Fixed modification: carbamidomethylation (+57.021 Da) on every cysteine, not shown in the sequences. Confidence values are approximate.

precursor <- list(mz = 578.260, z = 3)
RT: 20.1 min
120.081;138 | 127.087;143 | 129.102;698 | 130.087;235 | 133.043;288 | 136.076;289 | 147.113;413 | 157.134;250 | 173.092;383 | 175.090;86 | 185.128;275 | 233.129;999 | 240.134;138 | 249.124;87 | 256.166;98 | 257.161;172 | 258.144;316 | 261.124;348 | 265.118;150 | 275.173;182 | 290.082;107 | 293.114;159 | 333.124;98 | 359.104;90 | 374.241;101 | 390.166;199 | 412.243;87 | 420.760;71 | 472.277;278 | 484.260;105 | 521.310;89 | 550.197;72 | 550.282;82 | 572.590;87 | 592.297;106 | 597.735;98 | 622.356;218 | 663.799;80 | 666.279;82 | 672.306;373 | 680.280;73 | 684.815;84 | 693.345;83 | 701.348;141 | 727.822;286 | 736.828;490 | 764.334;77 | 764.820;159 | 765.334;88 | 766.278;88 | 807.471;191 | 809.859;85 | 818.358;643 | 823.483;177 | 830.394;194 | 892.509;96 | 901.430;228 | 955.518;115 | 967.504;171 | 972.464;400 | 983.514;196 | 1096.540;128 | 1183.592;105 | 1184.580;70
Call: PYECSECGKTFVQK (0.99)
Modifications: only the fixed ones | Molecular formula: C74H113N19O25S2 | Measured neutral mass: 1731.758 Da | Stretches of unproven order: G8-K9
Peak annotations: 120.081: Imm-F | 129.102: y1-H2O | 130.087: y1-NH3 | 133.043: Imm-C(cam) | 136.076: Imm-Y | 147.113: y1 | 233.129: a2 | 249.124: int(TF) | 257.161: y2-H2O | 258.144: y2-NH3 | 261.124: b2 | 265.118: int(YE-CO) | 275.173: y2 | 290.082: int(EC) | 293.114: int(YE) | 374.241: y3 | 390.166: b3 | 484.260: y8++ | 521.310: y4 | 550.197: b4 | 572.590: parent-NH3+++ | 592.297: y10++ | 597.735: b10-H2O++ | 622.356: y5 | 663.799: y11-NH3++ | 672.306: y11++ | 680.280: b11++ | 727.822: y12-H2O++ | 736.828: y12++ | 766.278: b6 | 807.471: y7 | 809.859: y13-NH3++ | 818.358: y13++ | 967.504: y8 | 1096.540: y9 | 1183.592: y10

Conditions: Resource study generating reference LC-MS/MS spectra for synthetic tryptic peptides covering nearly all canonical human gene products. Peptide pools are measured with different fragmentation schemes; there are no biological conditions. Sample details: run type: standard. Tandem mass spectra were obtained by HCD. The sample consists of synthetic peptides.